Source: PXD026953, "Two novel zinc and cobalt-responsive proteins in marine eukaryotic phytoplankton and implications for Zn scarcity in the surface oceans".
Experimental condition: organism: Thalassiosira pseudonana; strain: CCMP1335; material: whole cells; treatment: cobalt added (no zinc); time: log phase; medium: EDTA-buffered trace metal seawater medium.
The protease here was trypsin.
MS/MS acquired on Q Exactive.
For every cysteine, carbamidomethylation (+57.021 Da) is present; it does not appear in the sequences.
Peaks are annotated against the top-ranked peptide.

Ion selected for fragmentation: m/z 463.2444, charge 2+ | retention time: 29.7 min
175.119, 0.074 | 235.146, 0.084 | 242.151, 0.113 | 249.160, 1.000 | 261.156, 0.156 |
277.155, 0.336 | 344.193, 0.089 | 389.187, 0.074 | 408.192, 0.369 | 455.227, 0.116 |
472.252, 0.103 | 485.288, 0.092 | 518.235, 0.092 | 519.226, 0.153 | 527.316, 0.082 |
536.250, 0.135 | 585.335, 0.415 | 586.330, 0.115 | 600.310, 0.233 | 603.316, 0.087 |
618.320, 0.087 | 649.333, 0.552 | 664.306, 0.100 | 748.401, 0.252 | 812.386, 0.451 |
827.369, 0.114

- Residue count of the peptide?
  7 residues.

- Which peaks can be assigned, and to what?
  261.156: y(2) | 408.192: y(3) | 536.250: y(4) | 649.333: y(5) | 277.155: b(2) | 344.193: y(3)-CH4SO | 472.252: y(4)-CH4SO | 519.226: y(4)-NH3 | 585.335: y(5)-CH4SO | 748.401: y(6)-CH4SO | 249.160: a(2) | 242.151: int IQ | 389.187: int IQM[Oxidation]

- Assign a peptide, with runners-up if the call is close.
  IYIQM[Oxidation]NK (secure, 99%)